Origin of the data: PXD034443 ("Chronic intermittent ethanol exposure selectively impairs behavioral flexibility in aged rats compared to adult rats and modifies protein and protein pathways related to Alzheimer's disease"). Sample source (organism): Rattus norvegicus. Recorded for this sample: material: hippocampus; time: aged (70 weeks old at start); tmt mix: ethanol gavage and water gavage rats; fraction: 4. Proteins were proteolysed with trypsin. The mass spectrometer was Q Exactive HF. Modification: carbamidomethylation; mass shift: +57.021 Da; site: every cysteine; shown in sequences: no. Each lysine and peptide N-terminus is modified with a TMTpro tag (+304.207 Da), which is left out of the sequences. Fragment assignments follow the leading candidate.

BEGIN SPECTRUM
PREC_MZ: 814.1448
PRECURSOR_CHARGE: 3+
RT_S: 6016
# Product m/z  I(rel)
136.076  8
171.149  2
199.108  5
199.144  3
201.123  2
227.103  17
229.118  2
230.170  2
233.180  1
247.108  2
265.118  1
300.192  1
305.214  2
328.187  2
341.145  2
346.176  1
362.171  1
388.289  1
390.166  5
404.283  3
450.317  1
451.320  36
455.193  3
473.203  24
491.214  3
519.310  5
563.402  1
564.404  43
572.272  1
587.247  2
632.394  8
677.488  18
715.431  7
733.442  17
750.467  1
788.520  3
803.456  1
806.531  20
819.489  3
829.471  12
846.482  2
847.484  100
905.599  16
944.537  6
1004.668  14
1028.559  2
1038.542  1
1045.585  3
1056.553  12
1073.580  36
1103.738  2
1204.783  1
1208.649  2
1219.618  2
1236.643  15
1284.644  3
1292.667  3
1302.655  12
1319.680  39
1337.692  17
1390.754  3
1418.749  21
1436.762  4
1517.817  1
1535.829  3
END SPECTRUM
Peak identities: y1 (451.320), y2 (564.404), y3 (677.488), y4 (806.531), y5 (905.599), y6 (1004.668), y7 (1103.738), y8 (1204.783), b1 (404.283), b2 (519.310), b3 (632.394), b4 (733.442), b5 (847.484), b6 (944.537), b7 (1073.580), b8 (1236.643), b9 (1337.692), b10 (1436.762), b11 (1535.829), y4-H2O (788.520), b4-H2O (715.431), b5-H2O (829.471), b7-NH3 (1056.553), b8-NH3 (1219.618), b9-H2O (1319.680), b10-H2O (1418.749), b11-H2O (1517.817), a5 (819.489), a7 (1045.585), a8 (1208.649), int. VV-CO (171.149), int. PE-CO (199.108), int. VV (199.144), int. TV (201.123), int. PE (227.103), int. DL (229.118), int. YT-H2O (247.108), int. YT (265.118), int. TVV (300.192), int. VVE (328.187), int. NPE (341.145), int. PEY (390.166), int. PEYT (491.214), imm Y (136.076), tag ion (305.214)
Ranking:
1. VDLTNPEYTVVVEIIK (near certain)
Modified residues: only the fixed ones; Precursor error: +0.2 ppm; Cleavages seen: 15 of 15; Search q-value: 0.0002; Measured neutral mass: 2439.413 Da